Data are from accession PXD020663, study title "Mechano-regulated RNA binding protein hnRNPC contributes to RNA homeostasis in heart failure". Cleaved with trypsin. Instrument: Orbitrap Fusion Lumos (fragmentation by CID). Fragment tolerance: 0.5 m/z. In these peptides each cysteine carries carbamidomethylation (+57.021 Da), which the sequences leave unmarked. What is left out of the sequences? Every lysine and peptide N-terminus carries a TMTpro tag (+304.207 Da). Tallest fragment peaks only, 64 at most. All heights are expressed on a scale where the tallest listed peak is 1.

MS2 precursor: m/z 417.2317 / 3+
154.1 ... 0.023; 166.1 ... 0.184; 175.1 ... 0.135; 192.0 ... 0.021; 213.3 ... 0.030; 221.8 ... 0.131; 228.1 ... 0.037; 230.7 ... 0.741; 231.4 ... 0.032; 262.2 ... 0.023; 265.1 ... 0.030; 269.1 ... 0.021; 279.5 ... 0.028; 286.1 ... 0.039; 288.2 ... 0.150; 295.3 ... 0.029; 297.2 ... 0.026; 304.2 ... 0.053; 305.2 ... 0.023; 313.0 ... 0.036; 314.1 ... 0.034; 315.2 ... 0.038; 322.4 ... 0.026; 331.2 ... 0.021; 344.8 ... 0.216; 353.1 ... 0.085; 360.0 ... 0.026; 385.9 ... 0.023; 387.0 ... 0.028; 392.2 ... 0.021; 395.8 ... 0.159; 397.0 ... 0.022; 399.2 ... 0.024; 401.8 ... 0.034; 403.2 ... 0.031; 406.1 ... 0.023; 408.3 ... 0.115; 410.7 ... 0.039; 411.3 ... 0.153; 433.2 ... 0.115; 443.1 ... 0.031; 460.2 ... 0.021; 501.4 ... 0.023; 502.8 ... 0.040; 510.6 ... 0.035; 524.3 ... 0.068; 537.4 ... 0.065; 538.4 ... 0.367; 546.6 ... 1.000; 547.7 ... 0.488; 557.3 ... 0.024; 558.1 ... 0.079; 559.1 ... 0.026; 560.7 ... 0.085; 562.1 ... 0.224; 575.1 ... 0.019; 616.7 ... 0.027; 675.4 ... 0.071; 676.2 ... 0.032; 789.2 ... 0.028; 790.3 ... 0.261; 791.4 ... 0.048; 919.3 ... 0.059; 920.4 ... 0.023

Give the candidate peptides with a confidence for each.
QLEDERR (strong)

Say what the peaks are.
[(546.6, "b2"), (230.7, "y3++"), (547.7, "b2 isotope"), (538.4, "b6++"), (790.3, "b4"), (166.1, "y2++"), (395.8, "b4++"), (411.3, "prec-H2O+++"), (288.2, "y4++"), (175.1, "y1"), (433.2, "b1"), (353.1, "y5++"), (675.4, "b3"), (919.3, "b5"), (791.4, "b4 isotope"), (676.2, "b3 isotope"), (920.4, "b5 isotope"), (331.2, "y2"), (575.1, "y4")]

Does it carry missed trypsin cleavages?
After R6; 1 in total.

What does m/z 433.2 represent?
At m/z 433.2: b1, corresponding to the first residue (Q), charge 1+.

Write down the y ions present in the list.
y1, y2, y3, y4 and y5.